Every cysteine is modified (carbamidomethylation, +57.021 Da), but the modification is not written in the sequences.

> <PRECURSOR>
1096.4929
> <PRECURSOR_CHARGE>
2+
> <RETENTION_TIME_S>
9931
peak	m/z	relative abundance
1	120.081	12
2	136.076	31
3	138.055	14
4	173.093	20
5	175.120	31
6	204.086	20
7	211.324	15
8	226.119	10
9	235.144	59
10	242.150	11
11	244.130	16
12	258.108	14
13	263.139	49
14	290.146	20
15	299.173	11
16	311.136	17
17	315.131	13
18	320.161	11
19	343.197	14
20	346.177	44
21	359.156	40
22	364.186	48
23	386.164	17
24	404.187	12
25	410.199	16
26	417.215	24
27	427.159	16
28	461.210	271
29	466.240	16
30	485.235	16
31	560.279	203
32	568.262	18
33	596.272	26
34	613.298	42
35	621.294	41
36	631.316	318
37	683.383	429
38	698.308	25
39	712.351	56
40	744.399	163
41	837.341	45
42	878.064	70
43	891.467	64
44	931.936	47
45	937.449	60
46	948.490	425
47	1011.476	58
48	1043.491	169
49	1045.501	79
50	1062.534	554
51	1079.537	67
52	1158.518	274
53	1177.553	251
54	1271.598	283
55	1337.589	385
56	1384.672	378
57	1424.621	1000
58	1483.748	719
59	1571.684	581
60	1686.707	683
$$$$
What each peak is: 175.120 y1 +R, 290.146 y2 +D, 404.187 y3 +N, 461.210 y4 +G, 560.279 y5 +V, 631.316 y6 +A, 744.399 y7 +L, 891.467 y8 +F, 948.490 y9 +G, 1062.534 y10 +N, 1177.553 y11 +D, 1337.589 y12 +C, 1424.621 y13 +S, 1571.684 y14 +F, 1686.707 y15 +D, 263.139 b2 +YV, 364.186 b3 +T, 621.294 b6 +AAD, 1045.501 y10-NH3, 346.177 b3-H2O, 417.215 b4-H2O, 235.144 a2, 173.093 TA internal, 226.119 TAA-H2O internal, 244.130 TAA internal, 258.108 AAD internal, 343.197 VTAA internal, 359.156 TAAD internal, 386.164 VGND internal, 120.081 immonium F, 136.076 immonium Y
Best candidate: YVTAADFSCDNGFLAVGNDR
Confidence in the match: 0.99
Mods: only the fixed ones | Calculated mass: 2190.9640 Da | Precursor error: +3.3 ppm | Intensity explained: 65% | Species: Toxoplasma gondii | Observed mass: 2190.971 Da | Residues the ladder does not order: Y1-V2

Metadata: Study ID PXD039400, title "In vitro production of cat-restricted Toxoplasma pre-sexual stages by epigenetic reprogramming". Species listed for the study: Homo sapiens and Toxoplasma gondii RH. Experimental condition: strain: RH AP2XII-1 mAID / AP2XI-2 mAID; material: infected human foreskin fibroblast cells; genotype: AP2XII-1 and AP2XI-2 conditional double knockdown (auxin-inducible degron); treatment: indole-3-acetic acid (AP2 depletion); time: 48 h; medium: DMEM with 10% fetal bovine serum. Digestion enzyme: trypsin. Instrument for these spectra: Q Exactive HF.